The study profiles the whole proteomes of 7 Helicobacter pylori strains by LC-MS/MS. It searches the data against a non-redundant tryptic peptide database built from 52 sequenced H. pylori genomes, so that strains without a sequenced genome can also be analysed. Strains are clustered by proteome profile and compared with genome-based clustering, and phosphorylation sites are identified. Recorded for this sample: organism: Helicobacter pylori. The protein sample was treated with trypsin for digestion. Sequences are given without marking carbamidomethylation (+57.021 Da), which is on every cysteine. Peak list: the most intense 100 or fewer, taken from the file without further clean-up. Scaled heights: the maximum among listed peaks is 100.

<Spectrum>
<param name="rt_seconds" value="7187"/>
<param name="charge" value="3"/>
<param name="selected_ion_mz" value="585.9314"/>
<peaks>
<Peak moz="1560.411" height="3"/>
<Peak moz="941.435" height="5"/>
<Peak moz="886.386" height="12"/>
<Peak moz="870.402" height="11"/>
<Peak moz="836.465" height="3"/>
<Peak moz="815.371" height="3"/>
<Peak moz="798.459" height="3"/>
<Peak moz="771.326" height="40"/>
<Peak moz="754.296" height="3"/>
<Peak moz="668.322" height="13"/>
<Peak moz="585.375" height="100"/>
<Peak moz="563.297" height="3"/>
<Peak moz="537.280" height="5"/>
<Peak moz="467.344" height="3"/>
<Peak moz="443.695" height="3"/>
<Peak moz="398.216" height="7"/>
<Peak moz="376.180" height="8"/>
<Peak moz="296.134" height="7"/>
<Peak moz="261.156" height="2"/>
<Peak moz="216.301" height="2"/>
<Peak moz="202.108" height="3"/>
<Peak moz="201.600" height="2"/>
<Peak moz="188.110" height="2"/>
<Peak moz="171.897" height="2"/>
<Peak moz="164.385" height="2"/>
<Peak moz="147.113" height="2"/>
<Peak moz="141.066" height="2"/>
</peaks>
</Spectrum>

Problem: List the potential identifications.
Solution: SAHLQMM(ox)AVDEEHNK
Probability correct: 0.85
Other candidates: SAHLQM(ox)MAVDEEHNK, probability 0.15

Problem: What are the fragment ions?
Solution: 147.113 -> y1 | 261.156 -> y2 | 398.216 -> y3 | 771.326 -> y6 | 870.402 -> y7 | 941.435 -> y8 | 296.134 -> b3 | 537.280 -> b5 | 668.322 -> b6 | 886.386 -> b8 | 443.695 -> b8²⁺ | 754.296 -> y6-NH3 | 141.066 -> b2-H2O